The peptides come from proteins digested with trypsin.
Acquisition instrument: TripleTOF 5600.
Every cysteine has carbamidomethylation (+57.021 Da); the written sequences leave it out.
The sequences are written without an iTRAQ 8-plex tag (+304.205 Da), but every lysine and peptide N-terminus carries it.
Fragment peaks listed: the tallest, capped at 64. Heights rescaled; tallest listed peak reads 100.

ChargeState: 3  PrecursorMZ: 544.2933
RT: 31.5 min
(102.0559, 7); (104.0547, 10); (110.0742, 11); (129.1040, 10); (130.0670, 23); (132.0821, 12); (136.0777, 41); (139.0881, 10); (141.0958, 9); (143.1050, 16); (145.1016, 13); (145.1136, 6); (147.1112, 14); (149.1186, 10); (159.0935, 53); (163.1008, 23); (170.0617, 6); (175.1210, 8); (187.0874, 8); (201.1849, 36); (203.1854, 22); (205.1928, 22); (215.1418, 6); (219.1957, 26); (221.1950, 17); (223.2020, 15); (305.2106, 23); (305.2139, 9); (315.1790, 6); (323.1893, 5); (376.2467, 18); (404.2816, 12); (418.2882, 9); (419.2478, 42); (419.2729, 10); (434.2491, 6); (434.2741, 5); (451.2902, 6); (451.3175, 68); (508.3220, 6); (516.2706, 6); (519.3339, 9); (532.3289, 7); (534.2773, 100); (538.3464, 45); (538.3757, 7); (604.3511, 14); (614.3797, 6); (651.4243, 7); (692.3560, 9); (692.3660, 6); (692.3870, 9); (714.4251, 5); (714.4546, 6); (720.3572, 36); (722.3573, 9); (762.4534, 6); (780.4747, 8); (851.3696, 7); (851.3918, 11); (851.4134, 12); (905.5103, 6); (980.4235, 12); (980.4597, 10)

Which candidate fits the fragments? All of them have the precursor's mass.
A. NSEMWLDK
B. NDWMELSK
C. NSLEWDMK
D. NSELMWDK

NDWMELSK, choice B. Matched fragment ions of the b and y series: 2 for A, 9 for B, 2 for C and 2 for D.

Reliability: almost certain
Annotated peaks:
* 534.2773 = b2
* 451.3175 = y1
* 159.0935 = immonium W
* 538.3464 = y2
* 419.2478 = b1
* 720.3572 = b3
* 305.2106 = cleaved tag
* 851.3918 = b4
* 980.4597 = b5
* 104.0547 = immonium M
* 780.4747 = y4
* 651.4243 = y3
* 692.3660 = a3
* 516.2706 = b2-H2O
* 762.4534 = y4-H2O